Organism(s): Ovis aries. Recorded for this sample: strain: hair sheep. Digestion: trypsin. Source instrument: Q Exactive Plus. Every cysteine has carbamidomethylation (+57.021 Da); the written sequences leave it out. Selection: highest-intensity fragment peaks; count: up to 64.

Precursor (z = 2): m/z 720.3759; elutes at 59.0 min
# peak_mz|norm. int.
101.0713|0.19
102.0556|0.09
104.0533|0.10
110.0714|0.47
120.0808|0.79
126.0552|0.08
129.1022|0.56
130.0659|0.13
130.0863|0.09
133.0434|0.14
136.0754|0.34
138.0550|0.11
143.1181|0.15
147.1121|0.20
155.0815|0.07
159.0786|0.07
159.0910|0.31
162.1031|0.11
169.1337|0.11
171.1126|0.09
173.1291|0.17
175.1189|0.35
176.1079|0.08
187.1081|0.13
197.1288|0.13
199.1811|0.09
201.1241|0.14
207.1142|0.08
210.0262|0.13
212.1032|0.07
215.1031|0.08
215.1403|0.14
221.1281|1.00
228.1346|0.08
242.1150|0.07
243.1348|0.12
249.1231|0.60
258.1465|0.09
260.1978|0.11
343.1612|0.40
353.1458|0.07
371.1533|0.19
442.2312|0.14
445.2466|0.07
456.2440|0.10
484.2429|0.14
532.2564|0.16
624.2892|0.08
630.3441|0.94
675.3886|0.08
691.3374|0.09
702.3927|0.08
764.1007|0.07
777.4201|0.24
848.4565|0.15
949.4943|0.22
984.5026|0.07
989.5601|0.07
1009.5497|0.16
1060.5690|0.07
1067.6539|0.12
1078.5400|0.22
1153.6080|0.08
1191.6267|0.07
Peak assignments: 147.11: y1, 260.20: y2, 630.34: y6, 777.42: y7, 848.46: y8, 949.49: y9, 1078.54: y10, 1191.63: y11, 249.12: b2, 129.10: y1-H2O, 130.09: y1-NH3, 221.13: a2, 242.12: int PGS, 371.15: int PGSE, 484.24: int PGSEL, 102.06: E immonium, 120.08: F immonium
Top candidate: TFIETAFPGSELK
Posterior probability: 0.99
Modifications: none
Elemental formula: C67H102N14O21
Calculated mass: 1438.7344 Da
Precursor error: +2.0 ppm
Intensity explained: 48%
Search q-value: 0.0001
Observed mass: 1438.737 Da
Stretches of unproven order: T1-F2, P8-E11